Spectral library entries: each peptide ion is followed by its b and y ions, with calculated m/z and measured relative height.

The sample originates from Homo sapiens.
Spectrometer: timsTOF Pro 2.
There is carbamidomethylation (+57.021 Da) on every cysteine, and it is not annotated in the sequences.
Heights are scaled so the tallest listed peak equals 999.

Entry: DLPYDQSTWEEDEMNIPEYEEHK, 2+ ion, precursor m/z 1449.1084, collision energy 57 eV
1289.5830 , 605 <y10>
1158.5426 , 543 <y9>
1044.4996 , 526 <y8>
931.4156 , 552 <y7>
732.3199 , 701 <b6>
604.2613 , 999 <b5>

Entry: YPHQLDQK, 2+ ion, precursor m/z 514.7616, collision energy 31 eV
865.4526 , 348 <y7>
768.3999 , 999 <y6>
754.3519 , 935 <b6>
639.3250 , 378 <b5>
631.3409 , 244 <y5>
526.2408 , 189 <b4>
503.2824 , 547 <y4>
275.1714 , 701 <y2>

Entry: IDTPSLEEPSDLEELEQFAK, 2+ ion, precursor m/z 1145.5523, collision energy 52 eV
1663.7698 , 304 <y14>
1534.7272 , 229 <y13>
1426.6584 , 238 <b13>
1405.6846 , 312 <y12>
1297.6158 , 343 <b12>
1221.5997 , 119 <y10>
993.4888 , 612 <y8>
982.4728 , 889 <b9>
885.4200 , 607 <b8>
864.4462 , 528 <y7>
756.3774 , 599 <b7>
735.4036 , 519 <y6>
627.3348 , 383 <b6>
622.3195 , 396 <y5>
514.2507 , 599 <b5>
493.2769 , 528 <y4>
427.2187 , 317 <b4>
365.2183 , 999 <y3>
330.1660 , 568 <b3>

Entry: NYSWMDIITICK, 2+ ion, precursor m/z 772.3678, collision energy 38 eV
1266.6221 , 215 <y10>
1179.5901 , 625 <y9>
993.5107 , 439 <y8>
910.3763 , 280 <b7>
862.4703 , 532 <y7>
747.4433 , 999 <y6>
634.3593 , 821 <y5>
551.2249 , 784 <b4>
521.2752 , 570 <y4>
365.1456 , 504 <b3>
307.1435 , 710 <y2>

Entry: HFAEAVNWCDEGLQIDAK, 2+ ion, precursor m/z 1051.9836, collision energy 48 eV
1334.6045 , 145 <y11>
1230.4996 , 187 <b10>
1148.5253 , 93 <y10>
1115.4728 , 168 <b9>
988.4946 , 132 <y9>
955.4421 , 148 <b8>
873.4677 , 97 <y8>
769.3628 , 180 <b7>
744.4250 , 319 <y7>
655.3198 , 35 <b6>
574.3195 , 187 <y5>
556.2514 , 35 <b5>
485.2143 , 706 <b4>
285.1346 , 999 <b2>

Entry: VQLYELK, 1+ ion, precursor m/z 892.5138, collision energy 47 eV
746.4083 , 516 <b6>
665.3868 , 460 <y5>
633.3243 , 682 <b5>
552.3028 , 983 <y4>
504.2816 , 840 <b4>
389.2395 , 999 <y3>
341.2183 , 817 <b3>
260.1969 , 769 <y2>

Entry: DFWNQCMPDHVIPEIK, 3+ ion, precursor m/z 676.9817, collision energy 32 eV
1466.7130 , 257 <y12>
1047.5834 , 212 <y9>
883.9213 , 394 <y14++>
851.3141 , 293 <b6>
835.5036 , 217 <y7>
790.8816 , 313 <y13++>
733.8602 , 318 <y12++>
698.4447 , 394 <y6>
599.3763 , 338 <y5>
589.8156 , 999 <y10++>
563.2249 , 636 <b4>
486.2922 , 636 <y4>
449.1819 , 409 <b3>
418.2554 , 873 <y7++>
263.1026 , 530 <b2>

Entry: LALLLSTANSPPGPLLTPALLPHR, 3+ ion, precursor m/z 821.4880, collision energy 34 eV
1381.8314 , 178 <y13>
1083.1257 , 252 <y21++>
1026.5836 , 895 <y20++>
984.5724 , 903 <b10>
970.0416 , 821 <y19++>
926.5256 , 539 <y18++>
904.5363 , 504 <y8>
897.5404 , 300 <b9>
840.4832 , 547 <y16++>
803.4886 , 426 <y7>
783.4617 , 552 <y15++>
739.9457 , 999 <y14++>
706.4359 , 717 <y6>
611.4127 , 977 <b6>
524.3807 , 421 <b5>
522.3147 , 430 <y4>
509.3138 , 408 <y9++>
452.7718 , 421 <y8++>
411.2966 , 400 <b4>
409.2306 , 500 <y3>
402.2480 , 986 <y7++>